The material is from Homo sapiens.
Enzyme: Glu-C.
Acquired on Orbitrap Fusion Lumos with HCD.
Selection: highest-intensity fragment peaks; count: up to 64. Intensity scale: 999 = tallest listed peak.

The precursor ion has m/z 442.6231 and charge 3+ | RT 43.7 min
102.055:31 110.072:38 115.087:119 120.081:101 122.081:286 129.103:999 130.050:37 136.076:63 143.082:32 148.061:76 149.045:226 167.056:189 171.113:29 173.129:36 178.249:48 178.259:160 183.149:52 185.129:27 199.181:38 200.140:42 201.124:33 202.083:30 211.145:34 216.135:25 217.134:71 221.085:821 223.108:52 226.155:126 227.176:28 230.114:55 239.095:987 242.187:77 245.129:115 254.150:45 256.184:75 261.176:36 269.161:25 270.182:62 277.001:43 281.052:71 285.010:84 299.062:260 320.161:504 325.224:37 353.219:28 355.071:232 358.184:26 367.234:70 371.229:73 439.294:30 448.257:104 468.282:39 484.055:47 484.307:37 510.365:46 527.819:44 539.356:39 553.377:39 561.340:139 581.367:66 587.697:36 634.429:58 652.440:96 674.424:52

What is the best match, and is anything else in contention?
VKLTPLILKPFG (secure)

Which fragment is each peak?
imm. F = 120.081 | b2-NH3+ = 211.145 | y2+ = 223.108 | b5-H2O++ = 261.176 | b5++ = 270.182 | y3+ = 320.161 | y4+ = 448.257 | y9-H2O++ = 484.307 | b5+ = 539.356 | y5+ = 561.340 | b6-H2O+ = 634.429 | b6+ = 652.440 | y6+ = 674.424

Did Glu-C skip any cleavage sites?
Missed cleavages: none.

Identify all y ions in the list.
y2, y3, y4, y5 and y6.

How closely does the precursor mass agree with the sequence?
Theoretical m/z 442.6234; mass error -0.6 ppm.

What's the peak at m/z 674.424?
Ion y6+ is the peak at m/z 674.424: the last 6 residues (ILKPFG), charge 1+.